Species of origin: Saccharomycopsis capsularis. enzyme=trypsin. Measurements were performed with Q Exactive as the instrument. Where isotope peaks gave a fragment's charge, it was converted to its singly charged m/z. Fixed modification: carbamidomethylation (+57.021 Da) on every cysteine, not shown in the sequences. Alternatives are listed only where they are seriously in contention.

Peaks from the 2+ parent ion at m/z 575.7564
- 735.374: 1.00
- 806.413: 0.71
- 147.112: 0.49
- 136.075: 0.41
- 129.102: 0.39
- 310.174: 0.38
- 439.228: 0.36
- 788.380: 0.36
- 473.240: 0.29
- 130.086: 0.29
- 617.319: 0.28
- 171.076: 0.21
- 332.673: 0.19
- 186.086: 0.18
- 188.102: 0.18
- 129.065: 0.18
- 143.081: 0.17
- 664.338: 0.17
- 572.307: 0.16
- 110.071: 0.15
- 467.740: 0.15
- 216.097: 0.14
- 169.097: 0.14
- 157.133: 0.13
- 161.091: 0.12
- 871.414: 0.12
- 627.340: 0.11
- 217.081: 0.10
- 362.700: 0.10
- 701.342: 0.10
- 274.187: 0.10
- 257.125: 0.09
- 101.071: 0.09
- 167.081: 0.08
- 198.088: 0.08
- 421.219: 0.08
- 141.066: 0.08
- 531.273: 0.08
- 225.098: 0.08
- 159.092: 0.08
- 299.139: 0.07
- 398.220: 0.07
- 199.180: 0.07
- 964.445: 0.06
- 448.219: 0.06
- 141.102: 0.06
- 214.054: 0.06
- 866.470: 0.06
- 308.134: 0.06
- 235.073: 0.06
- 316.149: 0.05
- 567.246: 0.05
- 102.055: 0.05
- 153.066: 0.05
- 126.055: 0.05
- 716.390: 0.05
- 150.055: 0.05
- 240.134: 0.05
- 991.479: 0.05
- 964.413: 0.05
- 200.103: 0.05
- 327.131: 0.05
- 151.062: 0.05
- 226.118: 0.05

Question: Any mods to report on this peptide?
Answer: Yes. What should be reported: oxidation on M3.

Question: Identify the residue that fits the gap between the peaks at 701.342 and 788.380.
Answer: Gap: 87.038 | Match: serine (S) | Residue mass: 87.032

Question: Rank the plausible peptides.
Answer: NTM[+15.9949]SEVYYK [99%]

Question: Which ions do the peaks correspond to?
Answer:
147.112  y(1)
136.075  immonium Y
129.102  y(1)-H2O
310.174  y(2)
788.380  y(6)
473.240  y(3)
130.086  y(1)-NH3
188.102  a(2)
572.307  y(4)
216.097  b(2)
871.414  y(7)-CH4SO
701.342  y(5)
198.088  b(2)-H2O
316.149  internal-SEV
567.246  parent-NH3++
102.055  immonium E